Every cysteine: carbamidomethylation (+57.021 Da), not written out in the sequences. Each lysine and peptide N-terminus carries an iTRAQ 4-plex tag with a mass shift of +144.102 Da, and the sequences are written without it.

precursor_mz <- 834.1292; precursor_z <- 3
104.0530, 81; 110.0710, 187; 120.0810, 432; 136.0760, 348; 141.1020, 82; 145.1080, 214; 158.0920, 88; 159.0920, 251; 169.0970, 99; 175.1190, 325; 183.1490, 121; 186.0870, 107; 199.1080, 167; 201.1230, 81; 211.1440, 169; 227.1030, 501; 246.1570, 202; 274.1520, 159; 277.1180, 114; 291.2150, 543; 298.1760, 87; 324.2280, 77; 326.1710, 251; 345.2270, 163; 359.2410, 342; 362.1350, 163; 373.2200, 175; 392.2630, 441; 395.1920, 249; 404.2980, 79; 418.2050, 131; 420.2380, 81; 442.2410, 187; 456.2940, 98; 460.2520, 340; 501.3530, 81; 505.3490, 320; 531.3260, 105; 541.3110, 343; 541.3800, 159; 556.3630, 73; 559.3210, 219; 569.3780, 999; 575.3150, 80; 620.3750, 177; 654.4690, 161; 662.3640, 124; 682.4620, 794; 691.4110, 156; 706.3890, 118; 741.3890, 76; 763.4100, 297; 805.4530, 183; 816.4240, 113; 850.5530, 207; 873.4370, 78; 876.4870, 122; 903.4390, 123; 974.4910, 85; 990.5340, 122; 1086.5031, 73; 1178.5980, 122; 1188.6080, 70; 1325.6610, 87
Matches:
* TLPLIPAPEVFGMNANADITK, 99%
Modifications: only the fixed ones
Molecular formula: C108[13C]6H186N26[15N]2O32S
Theoretical neutral mass: 2499.3651 Da
Mass error: +0.3 ppm
Measured neutral mass: 2499.366 Da
Order taken from the database: P6-A7, P8-V10, G12-M13
Ions assigned:
M immonium 104.0530
F immonium 120.0810
internal PA-CO 141.1020
intact tag 145.1080
internal NA-CO 158.0920
internal PA 169.0970
internal LP-CO 183.1490
internal NA 186.0870
internal PE-CO 199.1080
internal LP 211.1440
internal PE 227.1030
b1 246.1570
y1 291.2150
internal LPL 324.2280
internal PEV 326.1710
b2 359.2410
y2 392.2630
internal PAPE 395.1920
b3 456.2940
y3 505.3490
a4 541.3800
b4 569.3780
y4 620.3750
a5 654.4690
b5 682.4620
y5 691.4110
y6 805.4530
b7 850.5530
y7 876.4870
y8 990.5340
y10 1178.5980
y11 1325.6610

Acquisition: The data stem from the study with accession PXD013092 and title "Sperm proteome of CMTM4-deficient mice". The sample under study is from Mus musculus. Peptides were generated by digestion with trypsin. The instrument in this experiment was Q Exactive.